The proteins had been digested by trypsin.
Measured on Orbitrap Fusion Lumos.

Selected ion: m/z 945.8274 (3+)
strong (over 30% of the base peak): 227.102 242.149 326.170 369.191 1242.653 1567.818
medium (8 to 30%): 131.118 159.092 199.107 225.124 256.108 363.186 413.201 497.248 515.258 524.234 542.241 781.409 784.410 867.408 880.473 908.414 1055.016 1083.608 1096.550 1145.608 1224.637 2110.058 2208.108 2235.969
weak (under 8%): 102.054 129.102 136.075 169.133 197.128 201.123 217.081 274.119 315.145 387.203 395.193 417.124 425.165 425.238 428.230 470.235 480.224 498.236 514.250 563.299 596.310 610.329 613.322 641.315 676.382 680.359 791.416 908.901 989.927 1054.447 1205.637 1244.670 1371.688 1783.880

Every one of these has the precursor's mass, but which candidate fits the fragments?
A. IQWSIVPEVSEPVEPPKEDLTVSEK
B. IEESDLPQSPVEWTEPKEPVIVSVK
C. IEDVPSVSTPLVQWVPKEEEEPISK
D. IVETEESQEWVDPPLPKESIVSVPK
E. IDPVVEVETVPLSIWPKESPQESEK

Answer: A
Matching b and y ions: 15 for A, 0 for B, 1 for C, 0 for D and 3 for E.

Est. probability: 99%
Fragment annotation:
immonium E: 102.054
y(1)-H2O: 129.102
immonium W: 159.092
VP-CO internal: 169.133
VP internal: 197.128
PE-CO internal: 199.107
SI internal: 201.123
SE internal: 217.081
b(2)-NH3: 225.124
PE internal: 227.102
b(2): 242.149
WS-H2O internal: 256.108
WS internal: 274.119
QW internal: 315.145
VPE internal: 326.170
y(3): 363.186
y(7)-H2O^2: 387.203
PEVS internal: 413.201
VPEV internal: 425.238
b(3): 428.230
b(4)-H2O: 497.248
b(4)-NH3: 498.236
b(4): 515.258
PEVSE internal: 542.241
y(5): 563.299
b(5)-H2O: 610.329
y(11)-NH3^2: 613.322
y(6): 676.382
PPKEDL internal: 680.359
y(14)^2: 784.410
y(7): 791.416
y(19)^2: 1055.016
y(10): 1145.608
y(11)-H2O: 1224.637
y(11): 1242.653
y(12): 1371.688
y(14): 1567.818
y(16): 1783.880
y(20): 2208.108